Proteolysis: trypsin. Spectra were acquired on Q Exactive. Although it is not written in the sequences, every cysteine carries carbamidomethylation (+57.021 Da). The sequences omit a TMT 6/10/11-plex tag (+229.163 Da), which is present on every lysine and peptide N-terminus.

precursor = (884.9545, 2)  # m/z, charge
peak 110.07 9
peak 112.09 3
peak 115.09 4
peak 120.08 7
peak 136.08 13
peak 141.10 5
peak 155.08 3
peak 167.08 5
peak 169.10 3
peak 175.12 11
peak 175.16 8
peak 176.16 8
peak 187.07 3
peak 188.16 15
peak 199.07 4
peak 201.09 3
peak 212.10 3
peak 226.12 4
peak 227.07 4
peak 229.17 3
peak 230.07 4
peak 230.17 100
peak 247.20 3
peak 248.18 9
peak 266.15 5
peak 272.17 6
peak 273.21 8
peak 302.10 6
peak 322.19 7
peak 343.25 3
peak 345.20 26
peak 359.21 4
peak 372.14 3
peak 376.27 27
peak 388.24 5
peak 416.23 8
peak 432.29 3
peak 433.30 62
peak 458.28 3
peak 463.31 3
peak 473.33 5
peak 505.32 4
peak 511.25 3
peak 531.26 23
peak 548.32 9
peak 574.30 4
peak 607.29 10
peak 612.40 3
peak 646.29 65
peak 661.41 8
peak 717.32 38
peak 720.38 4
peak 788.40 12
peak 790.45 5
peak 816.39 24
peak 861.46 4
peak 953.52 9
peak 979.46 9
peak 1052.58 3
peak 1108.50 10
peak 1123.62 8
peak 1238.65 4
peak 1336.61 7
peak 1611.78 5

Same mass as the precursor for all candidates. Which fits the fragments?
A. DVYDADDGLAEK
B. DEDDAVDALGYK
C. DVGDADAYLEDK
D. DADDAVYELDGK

Best fit: D

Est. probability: 0.99
Ions assigned:
376.27	y1
433.30	y2
548.32	y3
661.41	y4
790.45	y5
953.52	y6
1052.58	y7
1123.62	y8
1238.65	y9
345.20	b1
416.23	b2
531.26	b3
646.29	b4
717.32	b5
816.39	b6
979.46	b7
1108.50	b8
1336.61	b10
388.24	a2
788.40	a6
187.07	internal-AD
302.10	internal-ADD
136.08	Y immonium
230.17	whole tag